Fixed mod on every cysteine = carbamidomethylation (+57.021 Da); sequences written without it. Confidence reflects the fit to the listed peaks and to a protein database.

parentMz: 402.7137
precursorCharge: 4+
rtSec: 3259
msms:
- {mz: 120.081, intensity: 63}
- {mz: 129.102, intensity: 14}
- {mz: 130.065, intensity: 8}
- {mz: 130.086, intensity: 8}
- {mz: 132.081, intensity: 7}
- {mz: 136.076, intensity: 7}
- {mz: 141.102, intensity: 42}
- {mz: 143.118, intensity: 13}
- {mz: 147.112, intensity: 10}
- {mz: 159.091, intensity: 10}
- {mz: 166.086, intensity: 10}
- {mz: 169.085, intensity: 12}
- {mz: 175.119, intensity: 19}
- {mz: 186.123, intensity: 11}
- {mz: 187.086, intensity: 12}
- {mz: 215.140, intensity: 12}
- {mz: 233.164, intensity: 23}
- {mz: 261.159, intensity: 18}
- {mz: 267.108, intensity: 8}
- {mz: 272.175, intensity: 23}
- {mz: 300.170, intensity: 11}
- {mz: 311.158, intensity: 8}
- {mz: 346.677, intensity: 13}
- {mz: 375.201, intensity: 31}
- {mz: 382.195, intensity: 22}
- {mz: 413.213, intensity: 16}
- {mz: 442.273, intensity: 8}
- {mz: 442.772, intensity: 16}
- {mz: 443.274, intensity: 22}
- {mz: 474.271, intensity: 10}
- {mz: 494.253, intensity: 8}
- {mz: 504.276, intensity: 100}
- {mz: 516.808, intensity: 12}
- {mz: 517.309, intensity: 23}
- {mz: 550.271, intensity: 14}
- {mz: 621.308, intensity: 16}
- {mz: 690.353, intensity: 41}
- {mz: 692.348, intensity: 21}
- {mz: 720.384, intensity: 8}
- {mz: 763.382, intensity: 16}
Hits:
1. FLNVQELAAAHHEK at M+1, probability 0.90
PTMs: none | Formula: C72H111N21O21 | Monoisotopic mass: 1605.8263 Da | Species: Homo sapiens | Precursor neutral mass: 1606.826 Da (M+1 peak) | Order taken from the database: F1-L2, Q5-L7, H12-E13
Annotation: imm. F at 120.081 | y1-H2O at 129.102 | y1-NH3 at 130.086 | y1 at 147.112 | a2 at 233.164 | b2 at 261.159 | y5²⁺ at 311.158 | y6²⁺ at 346.677 | b3 at 375.201 | y7²⁺ at 382.195 | y3 at 413.213 | b4 at 474.271 | y9-H2O²⁺ at 494.253 | y4 at 550.271 | y5 at 621.308 | y6 at 692.348 | y7 at 763.382

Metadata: The sample is from Homo sapiens. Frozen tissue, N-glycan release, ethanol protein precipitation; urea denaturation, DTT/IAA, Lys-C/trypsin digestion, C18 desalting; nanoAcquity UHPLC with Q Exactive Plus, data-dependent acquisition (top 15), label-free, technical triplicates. Sample conditions: material: lung tissue; clinical group: adjacent non-malignant lung tissue; method: nanoLC-MS/MS, Q Exactive Plus, data-dependent, label-free. enzyme=trypsin. The peptide ions were fragmented by HCD.